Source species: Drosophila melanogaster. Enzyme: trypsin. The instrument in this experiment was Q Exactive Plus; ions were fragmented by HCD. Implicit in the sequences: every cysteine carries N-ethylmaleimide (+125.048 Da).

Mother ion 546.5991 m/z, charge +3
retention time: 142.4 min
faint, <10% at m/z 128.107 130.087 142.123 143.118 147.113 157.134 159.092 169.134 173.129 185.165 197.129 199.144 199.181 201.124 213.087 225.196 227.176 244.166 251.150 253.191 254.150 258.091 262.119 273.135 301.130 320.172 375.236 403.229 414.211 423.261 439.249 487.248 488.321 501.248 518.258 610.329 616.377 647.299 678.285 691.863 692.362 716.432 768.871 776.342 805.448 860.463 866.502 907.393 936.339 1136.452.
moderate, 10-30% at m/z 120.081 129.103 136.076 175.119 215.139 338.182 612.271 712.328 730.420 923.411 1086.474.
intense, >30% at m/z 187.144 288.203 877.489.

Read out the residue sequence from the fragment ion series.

The precursor appears at m/z 546.5991 with charge 3+; its neutral mass is 1636.775 Da.

The y ions, taken from the C-terminus, build up from water plus a proton (19.018):
y1 175.119: +156.101 = R
y2 288.203: +113.084 = L/I
y3 403.229: +115.026 = D
y4 518.258: +115.029 = D
y5 647.299: +129.041 = E
y6 776.342: +129.043 = E
y7 923.411: +147.069 = F
y8 1086.474: +163.063 = Y
From the final y ion to the full peptide (MH+): 551.31 = a gap, not read here

These singly charged ions give only part of the sequence: {551.31}YFEEDDLR. I and L are not distinguished.

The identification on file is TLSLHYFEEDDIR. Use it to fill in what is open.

- TLSLH: calculated 551.307, observed 551.31
Calculated mass 1636.773 Da; observed 1636.775 Da.

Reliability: very high, 99%
Labelled peaks:
m/z 175.119: y1
m/z 288.203: y2
m/z 403.229: y3
m/z 518.258: y4
m/z 647.299: y5
m/z 776.342: y6
m/z 923.411: y7
m/z 1086.474: y8
m/z 612.271: y9(2+)
m/z 712.328: y11(2+)
m/z 768.871: y12(2+)
m/z 215.139: b2
m/z 197.129: b2-H2O
m/z 487.248: b8-H2O(2+)
m/z 187.144: a2
m/z 173.129: internal LS-CO
m/z 201.124: internal LS
m/z 251.150: internal LH
m/z 273.135: internal HY-CO
m/z 301.130: internal HY
m/z 320.172: internal SLH-H2O
m/z 338.182: internal SLH
m/z 414.211: internal LHY
m/z 501.248: internal SLHY
m/z 120.081: imm F
m/z 136.076: imm Y